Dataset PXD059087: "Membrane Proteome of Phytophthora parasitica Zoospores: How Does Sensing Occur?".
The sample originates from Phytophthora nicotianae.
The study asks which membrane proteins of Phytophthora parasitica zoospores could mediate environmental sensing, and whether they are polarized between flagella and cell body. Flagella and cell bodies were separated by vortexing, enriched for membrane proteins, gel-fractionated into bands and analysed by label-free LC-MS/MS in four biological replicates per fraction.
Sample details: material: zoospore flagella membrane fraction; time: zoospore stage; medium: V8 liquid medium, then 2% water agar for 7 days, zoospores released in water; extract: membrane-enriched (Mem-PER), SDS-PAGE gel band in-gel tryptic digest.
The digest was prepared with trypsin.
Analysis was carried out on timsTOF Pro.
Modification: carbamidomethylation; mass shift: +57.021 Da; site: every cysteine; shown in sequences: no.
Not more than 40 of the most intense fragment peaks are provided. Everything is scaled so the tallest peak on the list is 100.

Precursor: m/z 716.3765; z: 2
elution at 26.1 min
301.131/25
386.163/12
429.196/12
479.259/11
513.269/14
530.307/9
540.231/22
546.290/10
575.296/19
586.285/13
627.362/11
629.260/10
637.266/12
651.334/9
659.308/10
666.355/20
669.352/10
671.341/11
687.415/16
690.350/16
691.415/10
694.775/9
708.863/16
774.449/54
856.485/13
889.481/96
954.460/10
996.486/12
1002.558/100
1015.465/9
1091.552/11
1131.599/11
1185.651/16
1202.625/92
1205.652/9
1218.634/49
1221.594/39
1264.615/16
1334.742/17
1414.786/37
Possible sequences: {"TQAELDSLNATLR": "near certain, 99%"}
Mods: none; Chemical formula: C59H102N18O23; Calculated monoisotopic mass: 1430.7365 Da; Precursor error: +1.3 ppm; Matched intensity: 43%; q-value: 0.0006
Fragment matches: 429.196 -> AELD internal, 687.415 -> y6, 774.449 -> y7, 889.481 -> y8, 954.460 -> b9-H2O, 1002.558 -> y9, 1131.599 -> y10, 1202.625 -> y11